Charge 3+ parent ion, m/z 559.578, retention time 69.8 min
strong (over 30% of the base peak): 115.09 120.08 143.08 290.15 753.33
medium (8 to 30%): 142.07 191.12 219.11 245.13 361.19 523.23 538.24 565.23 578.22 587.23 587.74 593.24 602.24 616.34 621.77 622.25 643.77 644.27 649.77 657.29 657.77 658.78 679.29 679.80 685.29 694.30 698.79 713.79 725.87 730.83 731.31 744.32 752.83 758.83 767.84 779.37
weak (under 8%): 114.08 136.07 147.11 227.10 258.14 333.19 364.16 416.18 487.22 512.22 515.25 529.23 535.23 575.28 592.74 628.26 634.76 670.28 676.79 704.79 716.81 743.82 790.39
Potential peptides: no reliable match

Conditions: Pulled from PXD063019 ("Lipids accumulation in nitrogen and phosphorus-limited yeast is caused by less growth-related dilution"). The study covers Yarrowia lipolytica and Rhodotorula toruloides. Sample details: strain: IFO0880; material: cells; method: label-free data-dependent acquisition, Orbitrap Fusion Lumos. Digestion of the proteins employed trypsin. Ion dissociation was performed by HCD.